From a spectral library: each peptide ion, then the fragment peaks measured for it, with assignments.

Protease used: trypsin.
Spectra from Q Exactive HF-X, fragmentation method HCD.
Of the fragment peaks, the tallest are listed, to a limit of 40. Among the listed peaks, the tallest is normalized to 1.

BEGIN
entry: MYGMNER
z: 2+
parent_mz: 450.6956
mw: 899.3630
#m/z	Rel. Int.	Annotation
104.0546	0.44	imm M
110.0731	0.18
120.0826	0.40
129.1041	0.63
130.0882	0.22
136.0775	0.69	imm Y
141.0677	0.34
141.1040	0.25
147.1148	0.41
157.1357	0.16
158.0945	0.15	y1-NH3
169.0631	0.44
169.0993	0.29
173.1309	0.40
175.1214	0.36	y1
179.0840	0.29
186.0900	0.61
201.1258	0.18
207.0793	0.24
222.0980	0.26
232.1441	0.16
233.1682	0.28
235.1472	0.25
253.1327	0.20
260.2004	0.23
267.1197	0.74	a2
358.1954	0.28
374.2448	0.37
487.3360	0.35
561.2694	0.38
597.3140	0.61
602.3592	0.28
606.2742	1.00	y5
618.3279	0.17
696.3882	0.24
700.3694	0.25
717.3875	0.65
769.3392	0.48	y6
814.4041	0.23
831.4332	0.20
END
Conf.: 90%

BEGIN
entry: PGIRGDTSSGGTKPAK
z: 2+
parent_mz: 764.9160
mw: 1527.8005
#m/z	Rel. Int.	Annotation
129.1043	0.32	y1-H2O
136.0778	0.23
147.1148	0.12	y1
217.3006	0.04
218.1531	0.05	y2
278.1174	0.05
297.1971	0.08	y3-H2O
315.2073	1.00	y3
348.1237	0.08
424.2739	0.04	b4
443.3046	0.05	y4
543.7717	0.04	b12²⁺
581.7791	0.05
596.3235	0.14	b6
598.8152	0.10	b13-H2O²⁺
607.8184	0.19	b13²⁺
647.3424	0.05	b14-H2O²⁺
656.3438	0.17	b14²⁺
663.3146	0.07
682.8653	0.05	b15-H2O²⁺
683.3578	0.04	b15-NH3²⁺
691.8642	0.22	b15²⁺
700.8712	0.35
707.3336	0.05
742.9037	0.05
743.3994	0.05
755.9225	0.55
756.4163	0.56
761.3936	0.07
876.4153	0.09
928.4642	0.06	b10
933.5201	0.10	y10
947.4548	0.13
985.4894	0.05	b11
1048.5072	0.09
1068.5287	0.05	b12-H2O
1086.5304	0.13	b12
1103.5618	0.07
1162.5553	0.07
1214.6285	0.70	b13
END
Conf.: 99%